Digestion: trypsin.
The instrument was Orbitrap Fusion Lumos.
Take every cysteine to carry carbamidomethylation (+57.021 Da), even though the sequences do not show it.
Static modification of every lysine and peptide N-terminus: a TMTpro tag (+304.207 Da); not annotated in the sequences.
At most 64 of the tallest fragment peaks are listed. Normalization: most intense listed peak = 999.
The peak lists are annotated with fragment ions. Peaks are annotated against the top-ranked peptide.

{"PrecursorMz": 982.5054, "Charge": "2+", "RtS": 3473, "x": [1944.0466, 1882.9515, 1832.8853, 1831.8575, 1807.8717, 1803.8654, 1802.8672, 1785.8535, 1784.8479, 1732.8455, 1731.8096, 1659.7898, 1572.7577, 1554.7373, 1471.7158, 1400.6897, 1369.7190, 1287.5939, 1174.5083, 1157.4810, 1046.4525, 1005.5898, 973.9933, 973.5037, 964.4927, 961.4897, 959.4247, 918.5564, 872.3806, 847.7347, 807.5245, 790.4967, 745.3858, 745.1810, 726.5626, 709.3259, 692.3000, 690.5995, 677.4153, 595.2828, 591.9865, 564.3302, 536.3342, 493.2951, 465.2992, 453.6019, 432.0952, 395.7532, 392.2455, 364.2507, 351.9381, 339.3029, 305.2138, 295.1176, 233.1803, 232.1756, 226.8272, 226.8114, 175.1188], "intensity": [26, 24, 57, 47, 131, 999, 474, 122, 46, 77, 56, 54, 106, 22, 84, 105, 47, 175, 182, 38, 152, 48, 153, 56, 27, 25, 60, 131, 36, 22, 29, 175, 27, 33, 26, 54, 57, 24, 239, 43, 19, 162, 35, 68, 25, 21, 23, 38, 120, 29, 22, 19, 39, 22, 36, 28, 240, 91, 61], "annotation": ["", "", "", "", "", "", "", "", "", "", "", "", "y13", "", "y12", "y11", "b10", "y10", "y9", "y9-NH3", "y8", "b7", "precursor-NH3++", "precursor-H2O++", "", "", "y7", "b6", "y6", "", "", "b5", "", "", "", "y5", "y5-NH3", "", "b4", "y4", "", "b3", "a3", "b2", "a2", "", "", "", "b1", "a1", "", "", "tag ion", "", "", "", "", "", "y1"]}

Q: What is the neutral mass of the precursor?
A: It is 1962.996 Da, since (m/z − 1.00728) × 2 gives that value.

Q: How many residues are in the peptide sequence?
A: Its length is 14 residues.

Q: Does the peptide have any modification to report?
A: No, nothing to report.

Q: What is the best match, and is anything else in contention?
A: STALLQSSYNYQER, confident, 99%